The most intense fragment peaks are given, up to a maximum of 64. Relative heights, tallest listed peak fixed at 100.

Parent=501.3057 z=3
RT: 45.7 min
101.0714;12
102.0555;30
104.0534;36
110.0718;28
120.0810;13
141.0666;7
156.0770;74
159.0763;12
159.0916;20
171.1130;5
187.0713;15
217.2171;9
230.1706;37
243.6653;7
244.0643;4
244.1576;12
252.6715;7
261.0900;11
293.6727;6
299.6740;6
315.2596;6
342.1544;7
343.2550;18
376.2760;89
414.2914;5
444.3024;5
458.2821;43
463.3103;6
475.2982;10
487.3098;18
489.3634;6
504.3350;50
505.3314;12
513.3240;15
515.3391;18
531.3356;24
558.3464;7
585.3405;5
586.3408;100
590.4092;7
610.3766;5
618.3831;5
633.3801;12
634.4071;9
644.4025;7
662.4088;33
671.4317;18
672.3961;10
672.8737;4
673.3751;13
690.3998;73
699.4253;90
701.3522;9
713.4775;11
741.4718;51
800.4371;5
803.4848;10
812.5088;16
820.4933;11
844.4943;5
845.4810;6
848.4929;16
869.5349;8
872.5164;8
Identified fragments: {"y1": 376.28, "y2": 504.34, "y2^2": 252.67, "y3": 633.38, "y4": 690.40, "y5": 803.48, "b1": 343.26, "b2": 458.28, "b3": 586.34, "b4": 699.43, "b5": 812.51, "b6": 869.53, "y2-NH3": 487.31, "y2-NH3^2": 244.16, "y4-NH3": 673.38, "a1": 315.26, "a3": 558.35, "a4": 671.43, "int(GE-CO)": 159.08, "int(LG)": 171.11, "int(GE)": 187.07, "immonium Q": 101.07, "immonium E": 102.06, "cleaved tag": 230.17}
Peptide matches: {"(+229.16)-LDQLLGEQK(+229.16)": "high, 98%"}
Modifications: a TMT 6/10/11-plex tag on the N-terminus and a TMT 6/10/11-plex tag on K9 | Calculated mass: 1500.8917 Da | Error: +2.3 ppm | Explained intensity: 57% | Order not shown by the fragments: none

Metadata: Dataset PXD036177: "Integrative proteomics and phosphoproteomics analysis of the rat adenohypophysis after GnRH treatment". Organism of origin: Rattus norvegicus. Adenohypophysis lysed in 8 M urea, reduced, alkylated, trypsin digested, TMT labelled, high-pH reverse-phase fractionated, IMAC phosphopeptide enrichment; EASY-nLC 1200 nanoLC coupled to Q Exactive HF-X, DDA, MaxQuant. The digestion used trypsin. Fragmentation technique: HCD.